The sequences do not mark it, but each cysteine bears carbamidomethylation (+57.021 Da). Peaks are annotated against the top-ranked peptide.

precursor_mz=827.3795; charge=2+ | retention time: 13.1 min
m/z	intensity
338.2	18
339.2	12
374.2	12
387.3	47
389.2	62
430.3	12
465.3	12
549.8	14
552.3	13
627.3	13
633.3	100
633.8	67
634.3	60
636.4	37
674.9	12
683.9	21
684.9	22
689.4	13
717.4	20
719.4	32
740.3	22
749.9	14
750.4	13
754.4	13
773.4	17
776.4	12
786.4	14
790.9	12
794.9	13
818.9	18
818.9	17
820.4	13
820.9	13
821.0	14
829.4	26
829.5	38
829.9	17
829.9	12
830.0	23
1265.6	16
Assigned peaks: 338.2 y2 +YR, 552.3 y4 +VD, 689.4 y5 +H, 776.4 y6 +S, 1265.6 y11, 633.3 y11++, 683.9 y12++ +T, 719.4 y13++ +A, 389.2 b4, 740.3 b14++, 773.4 b8-H2O
Possible identities:
1) TDATPASFSSHVDYR	0.99
Mods: none | Elemental formula: C71H104N20O26 | Monoisotopic mass: 1652.7431 Da | Error: +0.8 ppm | Matched intensity: 35% | Backbone bonds with an ion: 8 of 14 | Precursor neutral mass: 1652.744 Da | Cleavage: one end was not made by the enzyme

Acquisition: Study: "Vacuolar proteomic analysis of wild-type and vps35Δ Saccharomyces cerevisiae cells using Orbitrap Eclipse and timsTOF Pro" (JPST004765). Sample species: Saccharomyces cerevisiae. Recorded for this sample: strain: BY4741; material: isolated vacuoles; genotype: vps35 deletion; time: stationary phase. Digestion enzyme: trypsin. MS2 resolution: low (0.5 m/z tolerance).